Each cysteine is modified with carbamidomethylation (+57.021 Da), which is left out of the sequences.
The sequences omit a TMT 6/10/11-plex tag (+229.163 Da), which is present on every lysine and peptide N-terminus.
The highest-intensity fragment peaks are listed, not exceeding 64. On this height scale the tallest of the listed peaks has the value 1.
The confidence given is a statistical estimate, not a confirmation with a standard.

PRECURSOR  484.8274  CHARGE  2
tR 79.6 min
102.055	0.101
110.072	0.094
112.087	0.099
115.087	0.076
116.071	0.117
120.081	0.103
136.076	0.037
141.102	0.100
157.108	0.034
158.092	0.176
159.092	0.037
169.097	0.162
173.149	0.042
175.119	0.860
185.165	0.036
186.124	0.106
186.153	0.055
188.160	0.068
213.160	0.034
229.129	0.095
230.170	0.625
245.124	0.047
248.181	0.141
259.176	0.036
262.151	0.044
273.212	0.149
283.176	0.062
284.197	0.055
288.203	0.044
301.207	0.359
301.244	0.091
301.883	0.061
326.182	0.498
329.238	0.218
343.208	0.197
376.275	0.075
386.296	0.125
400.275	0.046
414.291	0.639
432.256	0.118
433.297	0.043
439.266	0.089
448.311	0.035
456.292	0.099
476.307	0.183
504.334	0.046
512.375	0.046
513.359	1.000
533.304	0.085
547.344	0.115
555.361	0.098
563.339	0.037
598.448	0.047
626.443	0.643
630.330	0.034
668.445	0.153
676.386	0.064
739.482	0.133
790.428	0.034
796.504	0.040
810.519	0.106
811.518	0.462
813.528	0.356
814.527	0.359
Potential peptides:
1) ALVLPAR - very high
Modifications: only the fixed ones; Chemical formula: C42[13C]4H82N11[15N]O10; Monoisotopic mass: 967.6381 Da; Precursor error: +2.2 ppm; Share of listed intensity explained: 61%; Bonds covered: 5 of 6; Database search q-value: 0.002; From protein: Collagen alpha-3(VI) chain (Col6a3, E9PWQ3); Location: 2562-2568; Cleavage: one end was not made by the enzyme
Interpreted peaks:
y1 175.12
y3 343.21
y4 456.29
y5 555.36
y6 668.45
b1 301.21
b2 414.29
b3 513.36
b4 626.44
y1-H2O 157.11
y1-NH3 158.09
y2-NH3 229.13
y3-NH3 326.18
y4-NH3 439.27
a1 273.21
a2 386.30
a4 598.45
internal PA-CO 141.10
internal PA 169.10
internal LV-CO 185.17
internal LV 213.16
immonium R-NH3 112.09
intact tag 230.17

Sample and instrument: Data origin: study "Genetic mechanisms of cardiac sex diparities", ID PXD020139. This one is from Mus musculus. Experimental condition: material: heart; mixed conditions: sexes and strains or genotypes in one TMT set; fraction: 3. The proteins were cleaved with trypsin. The mass spectrometer used was Q Exactive HF, with HCD as the fragmentation method.